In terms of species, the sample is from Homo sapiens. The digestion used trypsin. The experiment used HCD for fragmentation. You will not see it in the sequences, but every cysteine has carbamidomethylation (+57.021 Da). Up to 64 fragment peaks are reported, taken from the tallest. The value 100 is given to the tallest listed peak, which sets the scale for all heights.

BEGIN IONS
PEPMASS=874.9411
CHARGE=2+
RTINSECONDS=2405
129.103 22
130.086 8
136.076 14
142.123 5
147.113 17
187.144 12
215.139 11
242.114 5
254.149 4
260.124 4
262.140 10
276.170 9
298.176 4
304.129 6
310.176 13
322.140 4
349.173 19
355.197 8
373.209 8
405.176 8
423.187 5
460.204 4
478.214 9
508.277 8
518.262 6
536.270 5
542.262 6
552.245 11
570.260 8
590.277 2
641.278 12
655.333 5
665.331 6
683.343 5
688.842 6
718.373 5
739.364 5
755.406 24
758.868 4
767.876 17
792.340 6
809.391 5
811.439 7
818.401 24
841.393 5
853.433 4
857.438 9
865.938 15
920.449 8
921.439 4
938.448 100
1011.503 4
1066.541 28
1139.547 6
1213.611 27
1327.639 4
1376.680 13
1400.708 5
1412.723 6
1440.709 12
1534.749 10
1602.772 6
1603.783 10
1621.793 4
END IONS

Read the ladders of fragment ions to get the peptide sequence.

With m/z 874.9411 and charge 2+, the precursor has a neutral mass of 1747.868 Da.

y series | from C-terminus | start H2O + H+ (19.018):
y1 147.113: +128.095 = K
y2 262.140: +115.027 = D
y3 349.173: +87.033 = S
y4 478.214: +129.041 = E
y5 641.278: +163.064 = Y
y7 841.393: +200.115 = a gap that may be L/I + S, or T + V (this step gives no order)
y8 938.448: +97.055 = P
y9 1066.541: +128.093 = K
y10 1213.611: +147.070 = F
y11 1376.680: +163.069 = Y
y13 1534.749: +158.069 = a gap that may be A + S, or G + T (this step gives no order)
Difference between MH+ and the last y ion: 214.13 = a gap that may be L/I + T (this step gives no order)

Starting from a proton (1.007), the b series reads from the N-terminus:
b2 215.139: +214.132 = a gap that may be L/I + T (this step gives no order)
b4 373.209: +158.070 = a gap that may be A + S, or G + T (this step gives no order)
b5 536.270: +163.061 = Y
b6 683.343: +147.073 = F
b7 811.439: +128.096 = K
b(n) 1400.708: +589.269 = a gap, not read here
b(n) 1602.772: +202.064 = a gap that may be A + M, or D + S (this step gives no order)
Last b ion to MH+ minus water: 128.09 = K

From these steps alone: <gap 214.132><gap 158.070>YFKP<gap 200.115>YESDK.

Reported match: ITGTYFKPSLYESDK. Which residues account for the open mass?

Gap 214.132 -> IT (214.132)
Gap 158.070 -> GT (158.069)
Gap 200.115 -> SL (200.116)
The peptide's calculated mass is 1747.867 Da.

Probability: 99%
Fragment assignments: 129.10 [y1-H2O], 130.09 [y1-NH3], 136.08 [immonium Y], 147.11 [y1], 187.14 [a2], 215.14 [b2], 242.11 [int. TGT-H2O], 254.15 [b3-H2O], 260.12 [int. TGT], 262.14 [y2], 276.17 [int. FK], 298.18 [int. PSL], 304.13 [int. GTY-H2O], 322.14 [int. GTY], 349.17 [y3], 355.20 [b4-H2O], 373.21 [b4], 423.19 [int. TGTY], 460.20 [y4-H2O], 478.21 [y4], 508.28 [a5], 518.26 [b5-H2O], 536.27 [b5], 641.28 [y5], 665.33 [b6-H2O], 683.34 [b6], 688.84 [y11++], 739.36 [y12++], 758.87 [y13-H2O++], 767.88 [y13++], 809.39 [y14-H2O++], 811.44 [b7], 818.40 [y14++], 841.39 [y7], 865.94 [precursor-H2O++], 938.45 [y8], 1066.54 [y9], 1213.61 [y10], 1376.68 [y11], 1400.71 [b12], 1534.75 [y13], 1602.77 [b14], 1603.78 [b14 iso1]